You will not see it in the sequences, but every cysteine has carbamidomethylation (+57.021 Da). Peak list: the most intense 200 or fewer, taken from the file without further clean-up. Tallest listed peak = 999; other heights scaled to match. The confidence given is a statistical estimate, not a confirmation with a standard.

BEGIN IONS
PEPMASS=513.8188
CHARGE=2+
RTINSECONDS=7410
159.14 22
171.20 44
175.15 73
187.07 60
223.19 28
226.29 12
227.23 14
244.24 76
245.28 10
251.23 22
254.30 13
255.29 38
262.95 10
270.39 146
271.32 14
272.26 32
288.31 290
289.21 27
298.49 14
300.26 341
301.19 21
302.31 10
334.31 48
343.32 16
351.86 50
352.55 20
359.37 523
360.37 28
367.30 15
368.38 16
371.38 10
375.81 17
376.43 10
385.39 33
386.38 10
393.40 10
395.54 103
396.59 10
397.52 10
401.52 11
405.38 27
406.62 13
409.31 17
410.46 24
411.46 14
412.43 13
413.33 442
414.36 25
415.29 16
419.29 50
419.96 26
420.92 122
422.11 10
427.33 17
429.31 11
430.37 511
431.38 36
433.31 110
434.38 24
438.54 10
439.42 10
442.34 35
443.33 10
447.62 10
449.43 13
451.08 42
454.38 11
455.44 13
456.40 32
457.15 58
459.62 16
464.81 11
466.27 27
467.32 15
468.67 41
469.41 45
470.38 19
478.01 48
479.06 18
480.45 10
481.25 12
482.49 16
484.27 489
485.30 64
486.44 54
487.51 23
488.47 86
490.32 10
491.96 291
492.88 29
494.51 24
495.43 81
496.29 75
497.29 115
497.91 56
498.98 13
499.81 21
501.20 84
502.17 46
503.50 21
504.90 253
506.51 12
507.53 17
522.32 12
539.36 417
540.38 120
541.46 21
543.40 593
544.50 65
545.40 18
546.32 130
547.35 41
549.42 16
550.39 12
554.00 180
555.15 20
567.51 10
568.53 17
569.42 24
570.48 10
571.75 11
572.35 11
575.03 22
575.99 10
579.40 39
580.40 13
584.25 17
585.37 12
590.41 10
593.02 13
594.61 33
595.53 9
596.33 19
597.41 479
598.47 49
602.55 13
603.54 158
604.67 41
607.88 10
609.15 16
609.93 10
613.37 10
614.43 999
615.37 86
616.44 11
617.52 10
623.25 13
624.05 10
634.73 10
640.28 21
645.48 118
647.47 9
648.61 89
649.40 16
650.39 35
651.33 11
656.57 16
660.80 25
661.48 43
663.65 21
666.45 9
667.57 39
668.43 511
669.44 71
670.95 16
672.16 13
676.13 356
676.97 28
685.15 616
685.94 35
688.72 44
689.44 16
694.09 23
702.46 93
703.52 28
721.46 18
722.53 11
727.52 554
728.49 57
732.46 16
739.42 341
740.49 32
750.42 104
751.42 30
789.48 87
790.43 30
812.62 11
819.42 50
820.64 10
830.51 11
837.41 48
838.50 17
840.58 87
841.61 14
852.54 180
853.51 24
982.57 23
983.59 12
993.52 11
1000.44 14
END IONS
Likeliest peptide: DALLALAALR (0.99)
Chemical formula: C46H83N13O13; Precursor mass error: -0.3 ppm; Share of listed intensity explained: 54%; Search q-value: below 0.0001
Peak assignments: 175.15 [y1 +R], 288.31 [y2 +L], 359.37 [y3 +A], 430.37 [y4 +A], 543.40 [y5 +L], 614.43 [y6 +A], 727.52 [y7 +L], 840.58 [y8 +L], 420.92 [y8^2], 187.07 [b2 +DA], 300.26 [b3 +L], 413.33 [b4 +L], 484.27 [b5 +A], 597.41 [b6 +L], 668.43 [b7 +A], 739.42 [b8 +A], 852.54 [b9 +L], 466.27 [b5-H2O], 579.40 [b6-H2O], 650.39 [b7-H2O], 159.14 [a2], 504.90 [precursor-H2O^2], 360.37 [y3 iso1], 414.36 [b4 iso1], 431.38 [y4 iso1], 485.30 [b5 iso1], 544.50 [y5 iso1], 580.40 [b6-H2O iso1], 598.47 [b6 iso1], 615.37 [y6 iso1], 651.33 [b7-H2O iso1], 669.44 [b7 iso1], 728.49 [y7 iso1], 740.49 [b8 iso1], 841.61 [y8 iso1], 853.51 [b9 iso1]

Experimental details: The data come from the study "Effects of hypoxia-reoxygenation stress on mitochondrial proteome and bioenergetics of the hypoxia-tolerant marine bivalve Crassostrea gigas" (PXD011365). The sample material stems from Magallana gigas. Experimental condition: material: gill mitochondria; extract: phosphoprotein-enriched mitochondrial proteins. Digestion: trypsin. The fragmentation method was CID. Low-resolution MS/MS; allow 0.5 m/z on fragment masses.